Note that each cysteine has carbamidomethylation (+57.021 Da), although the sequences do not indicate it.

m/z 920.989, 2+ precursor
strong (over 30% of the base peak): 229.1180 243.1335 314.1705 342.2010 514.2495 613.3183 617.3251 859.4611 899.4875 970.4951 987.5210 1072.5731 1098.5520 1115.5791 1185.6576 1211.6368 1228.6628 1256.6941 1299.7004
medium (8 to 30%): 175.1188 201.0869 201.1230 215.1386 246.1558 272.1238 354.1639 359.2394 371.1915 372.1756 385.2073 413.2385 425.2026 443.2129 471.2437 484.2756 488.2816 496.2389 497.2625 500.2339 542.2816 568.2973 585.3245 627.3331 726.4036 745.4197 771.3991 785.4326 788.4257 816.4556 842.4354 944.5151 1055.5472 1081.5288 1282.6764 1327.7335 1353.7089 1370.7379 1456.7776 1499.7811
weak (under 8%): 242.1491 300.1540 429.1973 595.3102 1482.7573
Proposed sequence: VELEAALQQAK(carb)EELAR
Confidence: 0.99
Close rivals: n/a
Chemical formula: C78H133N23O28
Calculated monoisotopic mass: 1839.9690 Da
Share of listed intensity explained: 70%
Protein match: Keratin, type II cytoskeletal 4 (KRT4, P19013)
Protein positions: 402-417
Organism: Homo sapiens
Precursor neutral mass: 1839.963 Da
Peak labels: {"229.1180": "b2", "1115.5791": "y9", "1228.6628": "y10", "1098.5520": "y9-NH3", "987.5210": "y8", "613.3183": "b6", "617.3251": "y5", "859.4611": "y7", "970.4951": "y8-NH3", "243.1335": "internal EL", "1211.6368": "y10-NH3", "1299.7004": "y11", "342.2010": "b3", "314.1705": "internal LEA", "1282.6764": "y11-NH3", "488.2816": "y4", "201.1230": "a2", "175.1188": "y1", "246.1558": "y2", "359.2394": "y3", "1353.7089": "b12", "788.4257": "y6", "842.4354": "y7-NH3", "1370.7379": "y12", "471.2437": "b4", "542.2816": "b5", "385.2073": "internal LEAA", "443.2129": "internal ELEA", "201.0869": "internal EA", "372.1756": "internal ELE", "726.4036": "b7", "272.1238": "internal EAA", "354.1639": "internal ELE-H2O", "585.3245": "a6", "771.3991": "y6-NH3", "215.1386": "internal EL-CO", "1499.7811": "y13", "595.3102": "b6-H2O", "242.1491": "internal LQ"}

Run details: The sample was taken from Homo sapiens. Experimental condition: material: saliva; clinical group: healthy; fraction: 8. Proteolytic enzyme: trypsin. Fragmentation was carried out by HCD.